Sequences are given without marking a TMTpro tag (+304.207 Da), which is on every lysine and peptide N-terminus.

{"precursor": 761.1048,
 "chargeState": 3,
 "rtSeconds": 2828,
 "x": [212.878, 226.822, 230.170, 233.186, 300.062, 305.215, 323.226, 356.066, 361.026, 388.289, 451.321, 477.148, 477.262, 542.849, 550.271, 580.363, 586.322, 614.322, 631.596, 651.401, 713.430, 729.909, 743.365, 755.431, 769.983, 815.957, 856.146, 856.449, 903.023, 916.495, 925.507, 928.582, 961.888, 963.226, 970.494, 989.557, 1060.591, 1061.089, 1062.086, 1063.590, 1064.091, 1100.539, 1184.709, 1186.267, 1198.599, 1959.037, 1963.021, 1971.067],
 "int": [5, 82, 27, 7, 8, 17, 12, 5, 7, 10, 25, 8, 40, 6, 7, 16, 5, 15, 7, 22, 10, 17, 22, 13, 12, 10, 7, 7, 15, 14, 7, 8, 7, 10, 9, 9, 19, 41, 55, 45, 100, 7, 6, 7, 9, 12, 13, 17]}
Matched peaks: 451.321 y1, 580.363 y2, 651.401 y3, 713.430 y7 2+, 903.023 y10 2+, 477.262 b2, 614.322 b3, 743.365 b4, 856.449 b5, 970.494 b6, 550.271 b7 2+, 1198.599 b8, 815.957 b9 2+, 586.322 a3, 755.431 precursor-NH3 3+, 305.215 intact tag
Peptide call: GDHELNEVKAEK
Estimated probability: 0.99
PTMs: only the fixed ones
Formula: C81[13C]21H168N20[15N]6O31
Mass error: +1.3 ppm
Share of listed intensity explained: 29%
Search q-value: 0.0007
Observed mass: 2280.293 Da
Stretches of unproven order: G1-D2

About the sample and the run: Proteins were proteolysed with trypsin. Instrument: Orbitrap Fusion Lumos.